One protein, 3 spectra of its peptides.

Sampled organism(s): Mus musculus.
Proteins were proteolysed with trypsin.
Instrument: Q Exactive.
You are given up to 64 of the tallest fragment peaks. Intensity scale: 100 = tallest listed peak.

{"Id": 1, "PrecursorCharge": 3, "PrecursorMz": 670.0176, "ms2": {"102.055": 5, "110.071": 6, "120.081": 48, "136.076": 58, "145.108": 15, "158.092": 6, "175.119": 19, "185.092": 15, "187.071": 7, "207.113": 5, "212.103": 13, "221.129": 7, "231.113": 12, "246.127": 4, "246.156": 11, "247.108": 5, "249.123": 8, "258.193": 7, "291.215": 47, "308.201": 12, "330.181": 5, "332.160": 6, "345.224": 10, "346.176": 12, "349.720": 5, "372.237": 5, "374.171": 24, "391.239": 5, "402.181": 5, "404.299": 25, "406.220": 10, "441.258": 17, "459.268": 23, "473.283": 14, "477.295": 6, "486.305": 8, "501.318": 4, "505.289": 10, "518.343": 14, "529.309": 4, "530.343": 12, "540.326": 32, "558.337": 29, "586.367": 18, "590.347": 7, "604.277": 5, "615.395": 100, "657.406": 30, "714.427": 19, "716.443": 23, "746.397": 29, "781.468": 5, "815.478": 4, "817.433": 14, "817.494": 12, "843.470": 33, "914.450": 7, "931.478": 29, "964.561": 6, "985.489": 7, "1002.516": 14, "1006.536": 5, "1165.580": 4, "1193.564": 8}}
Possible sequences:
1. [iTRAQ4plex]-LNSVVGEYANAC[Carbamidomethyl]LQVAR, probability 99%
Ion assignments: 102.06: imm(E), 136.08: imm(Y), 145.11: whole tag, 158.09: y1-17, 175.12: y1, 187.07: int(GE), 246.16: y2, 258.19: b1, 345.22: y3, 372.24: b2, 402.18: int(C[Carbamidomethyl]LQ), 441.26: b3-18, 459.27: b3, 473.28: y4, 530.34: a4, 540.33: b4-18, 558.34: b4, 586.37: y5, 657.41: b5, 714.43: b6, 746.40: y6, 815.48: a7, 817.43: y7, 843.47: b7, 914.45: y8-17, 931.48: y8, 985.49: y9-17, 1002.52: y9, 1006.54: b8, 1165.58: y10

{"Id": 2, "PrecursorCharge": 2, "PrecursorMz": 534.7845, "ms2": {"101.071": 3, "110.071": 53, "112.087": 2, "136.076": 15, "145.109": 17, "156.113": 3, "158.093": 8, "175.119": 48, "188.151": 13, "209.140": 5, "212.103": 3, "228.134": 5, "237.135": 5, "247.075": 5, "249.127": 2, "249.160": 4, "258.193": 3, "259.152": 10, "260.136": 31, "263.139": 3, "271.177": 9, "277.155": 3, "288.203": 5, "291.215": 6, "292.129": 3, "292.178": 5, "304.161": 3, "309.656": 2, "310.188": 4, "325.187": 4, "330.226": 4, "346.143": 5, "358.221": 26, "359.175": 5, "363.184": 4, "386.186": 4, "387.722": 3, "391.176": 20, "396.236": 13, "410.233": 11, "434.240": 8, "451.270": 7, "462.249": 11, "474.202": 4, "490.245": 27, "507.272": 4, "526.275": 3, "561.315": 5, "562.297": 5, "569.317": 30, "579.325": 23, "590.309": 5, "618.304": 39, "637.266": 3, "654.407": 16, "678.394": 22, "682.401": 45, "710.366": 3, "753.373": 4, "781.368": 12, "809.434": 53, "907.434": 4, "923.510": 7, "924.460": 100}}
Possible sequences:
1. [iTRAQ4plex]-DMVQYLR, probability 99%
Ion assignments: 101.07: imm(Q), 112.09: imm(R-17), 136.08: imm(Y), 145.11: whole tag, 158.09: y1-17, 175.12: y1, 228.13: int(VQ), 249.16: int(YL-28), 260.14: b1, 271.18: y2-17, 277.16: int(YL), 288.20: y2, 292.13: int(QY), 359.18: int(MVQ), 363.18: a2, 391.18: b2, 434.24: y3-17, 451.27: y3, 462.25: a3, 490.25: b3, 526.28: precursor-17^2+, 561.32: y4-18, 562.30: y4-17, 579.33: y4, 590.31: a4, 618.30: b4, 678.39: y5, 753.37: a5, 781.37: b5, 809.43: y6

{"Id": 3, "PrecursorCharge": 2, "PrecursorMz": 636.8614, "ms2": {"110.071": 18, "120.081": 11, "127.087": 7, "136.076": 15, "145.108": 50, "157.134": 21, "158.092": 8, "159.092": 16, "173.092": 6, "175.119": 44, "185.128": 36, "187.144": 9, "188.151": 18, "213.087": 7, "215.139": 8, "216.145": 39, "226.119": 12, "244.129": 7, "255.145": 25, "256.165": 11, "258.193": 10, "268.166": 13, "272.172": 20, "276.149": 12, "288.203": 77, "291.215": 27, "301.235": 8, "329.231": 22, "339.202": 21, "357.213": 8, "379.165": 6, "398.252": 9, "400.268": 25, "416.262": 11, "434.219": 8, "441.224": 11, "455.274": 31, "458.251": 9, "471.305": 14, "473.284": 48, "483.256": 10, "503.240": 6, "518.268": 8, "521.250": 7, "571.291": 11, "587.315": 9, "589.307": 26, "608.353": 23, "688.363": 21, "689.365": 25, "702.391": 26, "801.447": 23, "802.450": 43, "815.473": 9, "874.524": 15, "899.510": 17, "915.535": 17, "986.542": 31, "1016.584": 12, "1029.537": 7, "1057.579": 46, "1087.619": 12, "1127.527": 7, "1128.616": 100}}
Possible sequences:
1. [iTRAQ4plex]-AASGSALLWPR, probability 99%
Ion assignments: 145.11: whole tag, 158.09: y1-17, 159.09: imm(W), 175.12: y1, 188.15: a1, 216.15: b1, 255.15: y2-17, 272.17: y2, 441.22: y3-17, 458.25: y3, 518.27: b5, 571.29: b6-18, 589.31: b6, 702.39: b7, 815.47: b8, 899.51: y8, 986.54: y9, 1057.58: y10

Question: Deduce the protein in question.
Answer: Isoamyl acetate-hydrolyzing esterase 1 homolog (Iah1, Q9DB29).

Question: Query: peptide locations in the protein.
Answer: AASGSALLWPR (7-17), DMVQYLR (113-119), LNSVVGEYANACLQVAR (155-171).

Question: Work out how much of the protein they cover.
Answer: 35 of its 249 residues (14%).